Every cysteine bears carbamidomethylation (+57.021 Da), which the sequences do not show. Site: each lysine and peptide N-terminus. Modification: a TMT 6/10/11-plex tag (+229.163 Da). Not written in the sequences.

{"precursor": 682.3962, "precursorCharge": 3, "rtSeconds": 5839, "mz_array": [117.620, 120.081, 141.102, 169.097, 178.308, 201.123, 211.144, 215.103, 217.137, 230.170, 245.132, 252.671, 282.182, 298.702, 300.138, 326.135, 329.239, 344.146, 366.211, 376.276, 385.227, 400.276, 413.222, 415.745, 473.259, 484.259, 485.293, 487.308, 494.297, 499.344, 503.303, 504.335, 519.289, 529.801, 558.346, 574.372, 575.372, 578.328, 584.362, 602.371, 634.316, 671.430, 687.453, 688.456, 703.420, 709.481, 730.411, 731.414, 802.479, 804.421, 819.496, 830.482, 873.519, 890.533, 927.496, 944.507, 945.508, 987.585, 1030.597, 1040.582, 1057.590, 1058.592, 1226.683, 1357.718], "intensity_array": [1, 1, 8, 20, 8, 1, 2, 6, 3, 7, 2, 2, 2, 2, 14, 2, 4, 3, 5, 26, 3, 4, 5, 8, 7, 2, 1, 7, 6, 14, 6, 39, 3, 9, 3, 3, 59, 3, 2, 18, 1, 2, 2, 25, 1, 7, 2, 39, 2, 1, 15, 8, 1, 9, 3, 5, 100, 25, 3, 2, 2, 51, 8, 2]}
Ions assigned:
376.28,y1+
504.34,y2+
252.67,y2++
575.37,y3+
688.46,y4+
819.50,y5+
890.53,y6+
987.59,y7+
494.30,y7++
329.24,b1+
503.30,b3+
602.37,b4+
731.41,b5+
830.48,b6+
945.51,b7+
1058.59,b8+
1226.68,b10+
1357.72,b11+
487.31,y2-NH3+
558.35,y3-NH3+
671.43,y4-NH3+
485.29,b3-H2O+
584.36,b4-H2O+
927.50,b7-H2O+
1040.58,b8-H2O+
703.42,a5+
1030.60,a8+
141.10,int PA-CO
169.10,int PA
211.14,int LP
215.10,int VD
217.14,int ML-CO
245.13,int ML
282.18,int LPA
300.14,int PAM
326.14,int EVD-H2O
344.15,int EVD
413.22,int LPAM
484.26,int PAMLA
230.17,cleaved tag
Candidate: VSSVEVDLPAMLAQK
Probability correct: 0.99
Mods: only the fixed ones
Elemental formula: C85[13C]8H159N19[15N]2O27S
Monoisotopic mass: 2044.1644 Da
Matched intensity: 85%
Bonds covered: 13 of 14
Measured neutral mass: 2044.167 Da

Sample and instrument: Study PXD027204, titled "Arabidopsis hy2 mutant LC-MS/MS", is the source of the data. Taxon: Arabidopsis thaliana. Sample conditions: strain: Col-4; material: seedlings; genotype: wild type; medium: half-strength Murashige and Skoog, 1% sucrose, agar; fraction: 5. Protease used: trypsin. The peptide ions were fragmented by HCD; the mass spectrometer was Orbitrap Fusion Lumos.